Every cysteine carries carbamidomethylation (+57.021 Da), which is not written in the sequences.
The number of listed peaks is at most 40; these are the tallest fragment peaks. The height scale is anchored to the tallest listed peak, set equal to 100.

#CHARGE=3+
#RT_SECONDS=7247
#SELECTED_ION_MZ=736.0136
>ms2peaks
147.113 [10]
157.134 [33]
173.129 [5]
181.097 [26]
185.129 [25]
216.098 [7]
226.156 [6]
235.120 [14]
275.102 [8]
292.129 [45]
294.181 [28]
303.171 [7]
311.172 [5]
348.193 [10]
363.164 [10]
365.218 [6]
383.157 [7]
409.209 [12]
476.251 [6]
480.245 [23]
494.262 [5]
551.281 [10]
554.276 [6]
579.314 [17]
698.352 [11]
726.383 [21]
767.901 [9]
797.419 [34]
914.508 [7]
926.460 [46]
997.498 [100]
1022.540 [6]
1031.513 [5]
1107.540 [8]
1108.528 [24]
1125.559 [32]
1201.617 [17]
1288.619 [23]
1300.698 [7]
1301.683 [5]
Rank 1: (-17.03)-QATEGPCTMPKPGVFDFVNK (weak, 60%)
Observed mass: 2205.019 Da
Peak identities: 147.113 y1+ | 1022.540 y9+
Likely also present: ALYQAEAFVADFK, 2+, precursor 736.87. Ions: 185.129 b2+ | 294.181 y2+ | 348.193 b3+ | 409.209 y3+ | 476.251 b4+ | 480.245 y4+ | 579.314 y5+ | 726.383 y6+ | 797.419 y7+ | 926.460 y8+ | 997.498 y9+ | 1125.559 y10+ | 1288.619 y11+

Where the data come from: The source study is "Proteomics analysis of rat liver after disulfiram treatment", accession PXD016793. Derived from Rattus norvegicus. Recorded for this sample: strain: Sprague-Dawley; material: liver; treatment: disulfiram; dose: 100 mg/kg body weight; medium: standard diet; time: 12 weeks. The proteins were cleaved with trypsin. Measured on Q Exactive (HCD).